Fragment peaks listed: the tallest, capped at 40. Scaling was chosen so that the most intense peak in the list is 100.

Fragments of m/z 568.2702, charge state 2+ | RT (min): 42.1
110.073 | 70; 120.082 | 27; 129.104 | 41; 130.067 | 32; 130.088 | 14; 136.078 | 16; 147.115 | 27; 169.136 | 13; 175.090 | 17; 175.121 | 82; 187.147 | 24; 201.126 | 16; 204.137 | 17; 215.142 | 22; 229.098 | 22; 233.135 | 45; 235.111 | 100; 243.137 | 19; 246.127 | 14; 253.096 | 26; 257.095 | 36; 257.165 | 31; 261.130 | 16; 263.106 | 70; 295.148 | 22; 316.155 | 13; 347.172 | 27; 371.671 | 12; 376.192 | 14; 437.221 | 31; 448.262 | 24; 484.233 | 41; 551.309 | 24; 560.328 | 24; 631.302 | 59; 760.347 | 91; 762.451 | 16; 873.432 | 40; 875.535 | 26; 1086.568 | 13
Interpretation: DFIEFHGDR (confidence 99%)
Mods: none; Chemical formula: C51H70N14O16; Calculated monoisotopic mass: 1134.5094 Da; Precursor error: +14.5 ppm; Share of listed intensity explained: 56%; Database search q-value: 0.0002; Precursor neutral mass: 1134.526 Da
Fragment annotation:
110.073 | 70 Imm-H; 120.082 | 27 Imm-F; 129.104 | 41 ?; 130.067 | 32 ?; 130.088 | 14 ?; 136.078 | 16 ?; 147.115 | 27 ?; 169.136 | 13 ?; 175.090 | 17 ?; 175.121 | 82 y1; 187.147 | 24 ?; 201.126 | 16 ?; 204.137 | 17 ?; 215.142 | 22 internal IE-CO; 229.098 | 22 ?; 233.135 | 45 ?; 235.111 | 100 a2; 243.137 | 19 internal IE; 246.127 | 14 ?; 253.096 | 26 ?; 257.095 | 36 ?; 257.165 | 31 ?; 261.130 | 16 ?; 263.106 | 70 b2; 295.148 | 22 ?; 316.155 | 13 y5^2+; 347.172 | 27 y3; 371.671 | 12 y6-H2O^2+; 376.192 | 14 b3; 437.221 | 31 y7^2+; 448.262 | 24 ?; 484.233 | 41 y4; 551.309 | 24 ?; 560.328 | 24 ?; 631.302 | 59 y5; 760.347 | 91 y6; 762.451 | 16 ?; 873.432 | 40 y7; 875.535 | 26 ?; 1086.568 | 13 ?

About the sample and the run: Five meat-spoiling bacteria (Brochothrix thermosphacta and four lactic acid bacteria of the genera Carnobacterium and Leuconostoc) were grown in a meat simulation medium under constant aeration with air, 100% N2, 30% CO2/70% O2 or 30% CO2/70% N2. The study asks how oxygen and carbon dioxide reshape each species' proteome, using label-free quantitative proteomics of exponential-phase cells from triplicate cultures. Sample details: material: bacterial cells; medium: meat simulation medium; time: exponential growth phase. Digestion was done with trypsin. Instrument: Q Exactive HF-X (fragmentation by HCD).